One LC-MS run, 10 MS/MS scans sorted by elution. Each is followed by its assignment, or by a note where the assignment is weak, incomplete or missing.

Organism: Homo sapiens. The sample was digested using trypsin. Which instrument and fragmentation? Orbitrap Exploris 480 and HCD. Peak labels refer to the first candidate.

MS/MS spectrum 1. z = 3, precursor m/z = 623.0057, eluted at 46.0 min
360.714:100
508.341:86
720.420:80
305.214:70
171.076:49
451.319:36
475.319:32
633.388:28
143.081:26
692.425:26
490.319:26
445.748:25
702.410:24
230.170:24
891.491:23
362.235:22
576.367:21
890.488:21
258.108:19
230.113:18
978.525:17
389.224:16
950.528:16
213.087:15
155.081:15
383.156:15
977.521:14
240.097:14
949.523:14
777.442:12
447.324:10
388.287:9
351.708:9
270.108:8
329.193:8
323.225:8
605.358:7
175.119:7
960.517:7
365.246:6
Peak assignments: y(1) +K[TMTpro] = 451.319 | y(2) +G = 508.341 | y(4)(2+) +PD = 360.714 | y(5) +G = 777.442 | y(5)(2+) = 389.224 | y(6)(2+) +P[Oxidation] = 445.748 | b(1) +[TMTpro]-G = 362.235 | b(2) +L = 475.319 | b(3) +T = 576.367 | b(4) +G = 633.388 | b(5) +S = 720.420 | b(7) +P[Oxidation]G = 890.488 | b(8) +S = 977.521 | y(3)-18 = 605.358 | y(4)-18(2+) = 351.708 | b(5)-18 = 702.410 | a(2) = 447.324 | a(5) = 692.425 | a(8) = 949.523 | internal P[Oxidation]G-28 = 143.081 | internal GP = 155.081 | internal P[Oxidation]G = 171.076 | internal PD = 213.087 | internal GSP[Oxidation]-18 = 240.097 | internal GSP[Oxidation] = 258.108 | internal GPD = 270.108 | internal P[Oxidation]GPD = 383.156 | tag ion = 305.214 | b(7)+i = 891.491 | a(8)+i = 950.528 | b(8)+i = 978.525
Sequence: [TMTpro]-GLTGSP[Oxidation]GSP[Oxidation]GPDGK[TMTpro] - possible, 55%

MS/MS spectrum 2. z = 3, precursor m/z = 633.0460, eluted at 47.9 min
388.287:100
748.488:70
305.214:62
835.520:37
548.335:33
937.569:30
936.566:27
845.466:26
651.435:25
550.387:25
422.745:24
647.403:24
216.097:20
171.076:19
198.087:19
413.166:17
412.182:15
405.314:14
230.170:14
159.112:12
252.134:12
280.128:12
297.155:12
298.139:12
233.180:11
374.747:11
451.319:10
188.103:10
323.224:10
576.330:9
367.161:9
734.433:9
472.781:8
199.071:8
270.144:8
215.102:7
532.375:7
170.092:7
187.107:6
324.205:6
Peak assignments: y(2) +K[TMTpro]V = 550.387 | y(3) +T = 651.435 | y(4) +P = 748.488 | y(4)(2+) = 374.747 | y(5) +S = 835.520 | y(6) +T = 936.566 | b(2) +QS = 216.097 | y(2)-18 = 532.375 | b(2)-18 = 198.087 | b(2)-17 = 199.071 | b(3)-18 = 297.155 | b(3)-17 = 298.139 | b(4)-18 = 412.182 | b(4)-17 = 413.166 | b(5)-17 = 845.466 | b(5)-18(2+) = 422.745 | a(2) = 188.103 | internal SV-28 = 159.112 | internal SV = 187.107 | internal VD = 215.102 | internal DK[TMTpro] = 548.335 | internal VDK[TMTpro] = 647.403 | internal SVDK[TMTpro] = 734.433 | tag ion = 305.214 | y(6)+i = 937.569
Sequence: QSVDK[TMTpro]VTSPTK[TMTpro]V - confident, 99%
Formula: C71[13C]14H147N17[15N]4O26
Bond coverage: 6 of 11
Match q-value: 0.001
From protein: Caldesmon (CALD1, Q05682)
Residues: 782-793

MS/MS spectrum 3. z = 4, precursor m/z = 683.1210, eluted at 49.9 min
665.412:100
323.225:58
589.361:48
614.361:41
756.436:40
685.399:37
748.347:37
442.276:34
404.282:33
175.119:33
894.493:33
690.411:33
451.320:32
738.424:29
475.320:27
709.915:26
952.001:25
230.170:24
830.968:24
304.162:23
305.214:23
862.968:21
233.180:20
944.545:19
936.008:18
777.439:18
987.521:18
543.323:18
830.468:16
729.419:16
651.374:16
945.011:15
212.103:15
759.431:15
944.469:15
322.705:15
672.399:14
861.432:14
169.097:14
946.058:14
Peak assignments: y(1) +R = 175.119 | y(4) +PAV = 442.276 | y(5) +T = 543.323 | y(6) +A = 614.361 | y(7) +A = 685.399 | y(8) +A = 756.436 | y(15)(2+) = 709.915 | y(16)(2+) +G = 738.424 | b(1) +[TMTpro]-V = 404.282 | b(2) +A = 475.320 | b(3) +N = 589.361 | b(4) +T = 690.411 | b(5) +S = 777.439 | b(16)(2+) = 952.001 | b(17)(2+) +A = 987.521 | y(16)-18(2+) = 729.419 | b(4)-18 = 672.399 | b(5)-18 = 759.431 | internal PA = 169.097 | tag ion = 305.214
Sequence: [TMTpro]-VANTSTQTM[Oxidation]GPR[Dimethyl]PAAAAAAATPAVR - likely, 80%

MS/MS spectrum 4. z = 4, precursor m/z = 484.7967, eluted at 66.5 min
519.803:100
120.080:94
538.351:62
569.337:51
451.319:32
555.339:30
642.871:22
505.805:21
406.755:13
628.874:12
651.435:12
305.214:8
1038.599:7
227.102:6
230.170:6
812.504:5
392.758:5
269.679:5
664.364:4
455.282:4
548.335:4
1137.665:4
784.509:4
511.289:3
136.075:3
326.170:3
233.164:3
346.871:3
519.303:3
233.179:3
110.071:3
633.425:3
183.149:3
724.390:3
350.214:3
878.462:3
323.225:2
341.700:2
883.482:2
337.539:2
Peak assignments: y(1) +K[TMTpro] = 451.319 | y(2) +S = 538.351 | y(2)(2+) = 269.679 | y(3) +L = 651.435 | b(3)(2+) +[TMTpro]-RTH = 350.214 | b(4) +L = 812.504 | b(4)(2+) = 406.755 | b(5)(2+) +P = 455.282 | b(6) +E = 1038.599 | b(6)(2+) = 519.803 | b(6)(3+) = 346.871 | b(7) +V = 1137.665 | b(7)(2+) = 569.337 | b(8)(2+) +F = 642.871 | y(3)-18 = 633.425 | b(3)-17(2+) = 341.700 | b(6)-17(2+) = 511.289 | a(4) = 784.509 | internal PE = 227.102 | internal PEV = 326.170 | Imm-H = 110.071 | Imm-F = 120.080 | tag ion = 305.214
Sequence: [TMTpro]-RTHLPEVFLSK[TMTpro] at M+1 - confident, 99%
Formula: C77[13C]14H149N19[15N]4O22
Bond coverage: 8 of 10
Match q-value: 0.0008
From protein: Vitamin D-binding protein (GC, P02774)
Residues: 353-363

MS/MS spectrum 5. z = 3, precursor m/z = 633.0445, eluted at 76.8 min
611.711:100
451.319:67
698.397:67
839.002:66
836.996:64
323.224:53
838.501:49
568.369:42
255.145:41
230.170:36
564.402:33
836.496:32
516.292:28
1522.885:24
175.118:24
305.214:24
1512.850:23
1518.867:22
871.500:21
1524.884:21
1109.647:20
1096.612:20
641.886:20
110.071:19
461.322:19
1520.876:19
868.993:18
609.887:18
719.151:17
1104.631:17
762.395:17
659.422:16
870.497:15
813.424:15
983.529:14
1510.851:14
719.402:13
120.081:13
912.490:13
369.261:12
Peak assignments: y(1) +R = 175.118 | y(4) +PFP = 516.292 | y(6) +M[Oxidation]V = 762.395 | b(1)(2+) +[TMTpro]-K[TMTpro] = 369.261 | b(3)(2+) +LA = 461.322 | b(5)(2+) +VN[Deamidated] = 568.369 | b(6)(2+) +M[Oxidation] = 641.886 | y(2)-17 = 255.145 | y(6)-64 = 698.397 | y(7)-64 = 813.424 | y(8)-64 = 912.490 | y(9)-64 = 983.529 | y(10)-64 = 1096.612 | parent-64(3+) = 611.711 | Imm-F = 120.081 | tag ion = 305.214
Sequence: [TMTpro]-K[TMTpro]LAVN[Deamidated]M[Oxidation]VPFPR - confident, 98%
Formula: C75[13C]14H147N17[15N]4O21S
Bond coverage: 6 of 10
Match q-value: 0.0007

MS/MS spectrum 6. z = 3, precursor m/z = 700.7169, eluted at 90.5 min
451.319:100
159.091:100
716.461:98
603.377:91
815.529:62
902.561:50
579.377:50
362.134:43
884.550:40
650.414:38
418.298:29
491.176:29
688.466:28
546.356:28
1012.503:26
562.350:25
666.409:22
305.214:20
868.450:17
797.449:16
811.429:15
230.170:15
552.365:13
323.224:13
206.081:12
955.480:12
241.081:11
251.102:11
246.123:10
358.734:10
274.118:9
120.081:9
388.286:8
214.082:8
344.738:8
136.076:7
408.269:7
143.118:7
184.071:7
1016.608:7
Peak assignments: -
Sequence: unknown

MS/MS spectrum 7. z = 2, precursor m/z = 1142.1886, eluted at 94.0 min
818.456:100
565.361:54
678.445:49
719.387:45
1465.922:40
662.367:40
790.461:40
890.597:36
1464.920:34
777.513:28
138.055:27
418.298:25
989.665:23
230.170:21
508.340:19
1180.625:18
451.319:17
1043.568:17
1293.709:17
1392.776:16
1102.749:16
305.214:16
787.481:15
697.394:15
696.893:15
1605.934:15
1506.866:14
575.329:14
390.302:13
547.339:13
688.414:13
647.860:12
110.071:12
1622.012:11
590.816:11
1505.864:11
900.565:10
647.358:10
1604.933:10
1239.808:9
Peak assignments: y(1) +K[TMTpro] = 451.319 | y(2) +G = 508.340 | y(3) +G = 565.361 | y(4) +L = 678.445 | y(5) +V = 777.513 | y(6) +L = 890.597 | y(7) +V = 989.665 | y(8) +L = 1102.749 | y(9) +H = 1239.808 | y(11) +PQ = 1464.920 | b(1) +[TMTpro]-I = 418.298 | b(2) +E = 547.339 | b(3) +D = 662.367 | b(4) +G = 719.387 | b(5) +V = 818.456 | b(7) +PQ = 1043.568 | b(8) +H = 1180.625 | b(8)(2+) = 590.816 | b(9) +L = 1293.709 | b(9)(2+) = 647.358 | b(10) +V = 1392.776 | b(10)(2+) = 696.893 | b(11) +L = 1505.864 | b(12) +V = 1604.933 | a(1) = 390.302 | a(5) = 790.461 | internal PQHLV = 575.329 | internal PQHLVL = 688.414 | Imm-H = 110.071 | tag ion = 305.214 | b(9)(2+)+i = 647.860 | b(10)(2+)+i = 697.394 | y(11)+i = 1465.922 | b(11)+i = 1506.866 | b(12)+i = 1605.934
Sequence: [TMTpro]-IEDGVPQHLVLVLGGK[TMTpro] at M+1 - confident, 99%
Formula: C92[13C]14H178N22[15N]4O28
Bond coverage: 14 of 15
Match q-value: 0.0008
From protein: Collagen alpha-3(VI) chain (COL6A3, P12111)
Residues: 1536-1551

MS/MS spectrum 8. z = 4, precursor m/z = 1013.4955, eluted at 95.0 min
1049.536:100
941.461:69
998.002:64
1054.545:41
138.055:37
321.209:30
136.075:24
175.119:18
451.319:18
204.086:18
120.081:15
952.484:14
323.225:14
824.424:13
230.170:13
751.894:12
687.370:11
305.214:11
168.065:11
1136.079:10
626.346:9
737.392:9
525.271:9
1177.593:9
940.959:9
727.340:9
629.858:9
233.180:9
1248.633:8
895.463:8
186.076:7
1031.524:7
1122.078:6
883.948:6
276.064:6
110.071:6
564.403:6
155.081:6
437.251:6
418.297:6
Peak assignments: y(1) +R = 175.119 | y(3) +YV = 437.251 | y(7) = 737.392 | y(8) +S = 824.424 | y(9) +A = 895.463 | y(10) +G = 952.484 | y(11) +P = 1049.536 | y(11)(2+) = 525.271 | y(12) +Q = 1177.593 | y(13) +A = 1248.633 | b(3) +[TMTpro]-FC[Carbamidomethyl]D = 727.340 | b(5)(2+) +VK[TMTpro] = 629.858 | b(6)(2+) +D = 687.370 | b(7)(2+) +E = 751.894 | b(9)(2+) +TY = 883.948 | b(10)(2+) +D = 941.461 | b(11)(2+) +L = 998.002 | b(12)(2+) +L = 1054.545 | b(13)(2+) +Y = 1136.079 | y(11)-18 = 1031.524 | internal PG = 155.081 | internal C[Carbamidomethyl]D = 276.064 | Imm-F = 120.081 | Imm-Y = 136.075 | tag ion = 305.214
Sequence: [TMTpro]-FC[Carbamidomethyl]DVK[TMTpro]DETYDLLYQQC[Carbamidomethyl]DAQPGASGSGVYVR at M+1 - confident, 98%
Formula: C164[13C]14H271N41[15N]4O58S2
Bond coverage: 18 of 29
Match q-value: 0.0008
From protein: Serine protease 23 (PRSS23, O95084)
Residues: 294-323

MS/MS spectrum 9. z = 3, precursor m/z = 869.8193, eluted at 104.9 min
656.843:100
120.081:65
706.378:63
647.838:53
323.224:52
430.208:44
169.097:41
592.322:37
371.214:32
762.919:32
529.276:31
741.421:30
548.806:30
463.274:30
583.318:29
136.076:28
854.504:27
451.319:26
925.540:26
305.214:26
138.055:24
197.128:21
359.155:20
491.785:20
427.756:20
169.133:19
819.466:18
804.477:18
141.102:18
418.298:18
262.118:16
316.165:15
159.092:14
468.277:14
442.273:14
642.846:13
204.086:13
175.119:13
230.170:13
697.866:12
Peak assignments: b(1) +[TMTpro]-H = 442.273 | b(4) +IAD = 741.421 | b(4)(2+) = 371.214 | b(5) +L = 854.504 | b(5)(2+) = 427.756 | b(6) +A = 925.540 | b(6)(2+) = 463.274 | b(7)(2+) +G = 491.785 | b(8)(2+) +N = 548.806 | b(9)(2+) +S = 592.322 | b(10)(2+) +E = 656.843 | b(11)(2+) +V = 706.378 | b(12)(2+) +I = 762.919 | b(13)(2+) +L = 819.466 | b(9)-18(2+) = 583.318 | b(10)-18(2+) = 647.838 | b(11)-17(2+) = 697.866 | internal PA-28 = 141.102 | internal PA = 169.097 | internal PV-28 = 169.133 | internal PV = 197.128 | internal FN = 262.118 | internal PAF = 316.165 | internal PAFN = 430.208 | internal PAFNV = 529.276 | Imm-F = 120.081 | tag ion = 305.214
Sequence: [TMTpro]-HIADLAGNSEVILPVPAFNVIN - confident, 99%
Formula: C113[13C]7H192N28[15N]2O34
Bond coverage: 11 of 21
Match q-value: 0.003
From protein: Alpha-enolase (ENO1, P06733)
Residues: 133-154
Cleavage: one end was not made by the enzyme

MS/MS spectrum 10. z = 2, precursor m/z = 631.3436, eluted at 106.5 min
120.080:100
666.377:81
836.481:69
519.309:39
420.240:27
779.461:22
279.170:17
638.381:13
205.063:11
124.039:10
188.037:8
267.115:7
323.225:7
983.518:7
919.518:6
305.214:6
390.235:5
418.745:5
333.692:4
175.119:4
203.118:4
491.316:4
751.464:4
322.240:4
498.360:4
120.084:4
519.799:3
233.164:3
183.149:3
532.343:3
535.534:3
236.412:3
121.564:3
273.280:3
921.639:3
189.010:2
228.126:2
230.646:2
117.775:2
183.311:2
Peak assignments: y(2) +FL = 279.170 | b(1) +[TMTpro]-D = 420.240 | b(2) +V = 519.309 | b(3) +F = 666.377 | b(4) +L = 779.461 | b(5) +G = 836.481 | b(6) +M[Oxidation] = 983.518 | b(6)-64 = 919.518 | a(2) = 491.316 | a(3) = 638.381 | a(4) = 751.464 | internal GM[Oxidation] = 205.063 | Imm-F = 120.080 | tag ion = 305.214
Sequence: [TMTpro]-DVFLGM[Oxidation]FL - confident, 99%
Formula: C54[13C]7H93N9[15N]2O15S
Bond coverage: 6 of 7
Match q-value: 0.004
From protein: Albumin (ALB, P02768)
Residues: 348-355
Cleavage: one end was not made by the enzyme